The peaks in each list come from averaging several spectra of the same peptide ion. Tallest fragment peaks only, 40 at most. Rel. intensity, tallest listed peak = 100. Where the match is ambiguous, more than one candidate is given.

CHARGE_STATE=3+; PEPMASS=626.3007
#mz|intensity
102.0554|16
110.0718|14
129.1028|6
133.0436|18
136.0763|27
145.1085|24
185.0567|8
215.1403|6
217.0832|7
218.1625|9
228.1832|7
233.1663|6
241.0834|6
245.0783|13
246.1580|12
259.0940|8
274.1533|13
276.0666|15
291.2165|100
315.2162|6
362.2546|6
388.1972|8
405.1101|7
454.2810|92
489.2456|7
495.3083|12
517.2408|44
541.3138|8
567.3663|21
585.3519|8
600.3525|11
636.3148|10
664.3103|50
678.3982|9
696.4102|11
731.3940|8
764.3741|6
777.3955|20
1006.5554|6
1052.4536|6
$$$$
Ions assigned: 102.06 is imm(E); 133.04 is imm(C(cam)); 136.08 is imm(Y); 145.11 is cleaved tag; 217.08 is DE-CO internal; 241.08 is EE-H2O internal; 245.08 is DE internal; 246.16 is a1+; 259.09 is EE internal; 274.15 is b1+; 276.07 is C(cam)D internal; 291.22 is y1+; 388.20 is b2+; 405.11 is C(cam)DE internal; 454.28 is y2+; 489.25 is a3+; 517.24 is b3+; 567.37 is y3+; 636.31 is a4+; 664.31 is b4+; 678.40 is y4-H2O+; 696.41 is y4+; 777.40 is b5+; 1052.45 is b7+
Suggested sequence: (itraq4)-ENEFLC(cam)DEEIYK(itraq4)
Reliability: secure
Modifications: an iTRAQ 4-plex tag on the N-terminus, carbamidomethylation on C6 and an iTRAQ 4-plex tag on K12; Cleavages seen: 10 of 11; Order not shown by the fragments: C6-D7

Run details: organism=Plasmodium falciparum. Fragmentation | HCD.